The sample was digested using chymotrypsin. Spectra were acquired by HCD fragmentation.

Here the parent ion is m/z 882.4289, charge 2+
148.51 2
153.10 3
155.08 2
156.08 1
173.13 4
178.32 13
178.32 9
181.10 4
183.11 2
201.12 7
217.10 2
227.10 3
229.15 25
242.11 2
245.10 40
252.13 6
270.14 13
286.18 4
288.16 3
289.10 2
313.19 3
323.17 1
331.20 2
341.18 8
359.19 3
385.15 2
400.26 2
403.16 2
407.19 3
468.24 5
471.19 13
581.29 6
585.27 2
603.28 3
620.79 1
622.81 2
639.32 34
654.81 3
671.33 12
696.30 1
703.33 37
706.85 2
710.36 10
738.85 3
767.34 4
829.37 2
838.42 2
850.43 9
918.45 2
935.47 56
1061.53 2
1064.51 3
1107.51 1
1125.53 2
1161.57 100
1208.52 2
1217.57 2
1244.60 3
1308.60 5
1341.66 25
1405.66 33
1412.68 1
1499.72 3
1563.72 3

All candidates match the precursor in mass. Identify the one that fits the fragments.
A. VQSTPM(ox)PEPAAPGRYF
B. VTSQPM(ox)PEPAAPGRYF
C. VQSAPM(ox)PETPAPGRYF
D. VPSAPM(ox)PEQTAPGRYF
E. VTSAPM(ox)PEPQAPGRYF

The answer is E. Counting the matched b and y ions gives 3 for A, 7 for B, 3 for C, 3 for D and 20 for E.

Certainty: 99%
Assignments:
1161.57 → y10
935.47 → y8
245.10 → int. PM(ox)
703.33 → y12 2+
639.32 → y5
1405.66 → y12
1341.66 → y12-CH4SO
471.19 → int. PM(ox)PE
270.14 → b3-H2O
671.33 → y12-CH4SO 2+
710.36 → y6
850.43 → precursor-CH4SO 2+
341.18 → b4-H2O
201.12 → b2
581.29 → y10 2+
1308.60 → y11
468.24 → y8 2+
173.13 → a2
654.81 → y11 2+
227.10 → int. PE
1499.72 → y14-CH4SO
288.16 → b3
738.85 → y13 2+
1064.51 → y9
603.28 → b6
359.19 → b4
1244.60 → y11-CH4SO
1563.72 → y14
217.10 → int. PM(ox)-CO
1125.53 → b11
622.81 → y11-CH4SO 2+
183.11 → b2-H2O
918.45 → y8-NH3
829.37 → b8
403.16 → int. SAPM(ox)
1061.53 → b11-CH4SO
331.20 → a4
155.08 → int. PG
585.27 → b6-H2O
838.42 → y7
706.85 → y13-CH4SO 2+
1107.51 → b11-H2O
696.30 → int. PM(ox)PEPQ